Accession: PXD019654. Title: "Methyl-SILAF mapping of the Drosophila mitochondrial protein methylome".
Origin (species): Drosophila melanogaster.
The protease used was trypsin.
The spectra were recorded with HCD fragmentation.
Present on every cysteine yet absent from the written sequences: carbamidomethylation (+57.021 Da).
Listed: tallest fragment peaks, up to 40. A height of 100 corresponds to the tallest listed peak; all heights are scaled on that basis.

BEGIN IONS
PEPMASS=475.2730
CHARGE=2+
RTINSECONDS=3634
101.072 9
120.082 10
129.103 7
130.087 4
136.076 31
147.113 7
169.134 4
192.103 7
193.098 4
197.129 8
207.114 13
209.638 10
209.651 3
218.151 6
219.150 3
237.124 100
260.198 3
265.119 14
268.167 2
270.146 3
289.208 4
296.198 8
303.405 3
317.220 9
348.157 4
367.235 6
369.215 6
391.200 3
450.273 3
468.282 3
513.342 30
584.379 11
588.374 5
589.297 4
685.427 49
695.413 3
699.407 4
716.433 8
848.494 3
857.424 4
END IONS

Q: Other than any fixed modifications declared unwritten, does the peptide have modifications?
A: No, there is none to report.

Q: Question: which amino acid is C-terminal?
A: Lysine, symbol K.

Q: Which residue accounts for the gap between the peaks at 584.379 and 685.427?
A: A residue mass of 101.048, that of threonine (T), matches the observed gap of 101.048.

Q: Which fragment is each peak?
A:
147.113	y1+
218.151	y2+
317.220	y3+
513.342	y5+
584.379	y6+
685.427	y7+
848.494	y8+
265.119	b2+
129.103	y1-H2O+
130.087	y1-NH3+
348.157	b3-H2O+
237.124	a2+
169.134	int(PV-CO)
197.129	int(PV)
268.167	int(APV)
270.146	int(TAP)
296.198	int(PVV)
367.235	int(APVV)
369.215	int(TAPV)
136.076	imm Y

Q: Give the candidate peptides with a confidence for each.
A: TYTAPVVAK (confidence 99%)

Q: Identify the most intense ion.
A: For m/z 237.124, the assignment is a2+: the first 2 residues (TY), charge 1+, minus CO.

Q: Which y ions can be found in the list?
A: y1, y2, y3, y5, y6, y7 and y8.